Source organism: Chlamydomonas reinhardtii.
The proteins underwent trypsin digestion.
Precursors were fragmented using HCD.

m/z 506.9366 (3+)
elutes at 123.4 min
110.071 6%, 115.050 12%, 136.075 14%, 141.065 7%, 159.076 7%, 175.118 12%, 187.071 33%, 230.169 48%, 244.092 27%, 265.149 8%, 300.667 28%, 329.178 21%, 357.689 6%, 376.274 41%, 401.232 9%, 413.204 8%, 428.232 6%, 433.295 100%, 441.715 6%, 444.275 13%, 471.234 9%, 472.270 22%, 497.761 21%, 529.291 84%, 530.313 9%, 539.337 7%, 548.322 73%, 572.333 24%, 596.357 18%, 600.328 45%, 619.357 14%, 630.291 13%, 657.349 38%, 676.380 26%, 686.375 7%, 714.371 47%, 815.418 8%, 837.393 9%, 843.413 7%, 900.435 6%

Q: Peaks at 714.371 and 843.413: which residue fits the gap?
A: The spacing of 129.042 matches glutamate (E), whose residue mass is 129.043.

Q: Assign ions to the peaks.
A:
y1 +K(tmt) 376.274
y2 +G 433.295
y3 +D 548.322
y4 +A 619.357
y5 +G 676.380
b3 +(tmt)-GGG 401.232
b4 +A 472.270
b5 +G 529.291
b6 +A 600.328
b7 +G 657.349
b8 +G 714.371
b9 +E 843.413
b10 +G 900.435
y3-H2O 530.313
a4 444.275
a6 572.333
a8 686.375
a9 815.418
GG internal 115.050
GE-CO internal 159.076
GE internal 187.071
GGE internal 244.092
whole tag 230.169

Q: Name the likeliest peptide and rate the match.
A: {"(tmt)-GGGAGAGGEGADGK(tmt)": "confident, 99%"}

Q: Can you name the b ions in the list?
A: b3, b4, b5, b6, b7, b8, b9 and b10.

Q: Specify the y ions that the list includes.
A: y1, y2, y3, y4 and y5.

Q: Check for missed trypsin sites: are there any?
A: Zero.

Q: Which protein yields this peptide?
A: EF-hand domain-containing protein (CHLRE_01g040850v5, A0A2K3E7D7), residues 1266 to 1279; number of other genes with the same peptide: 1.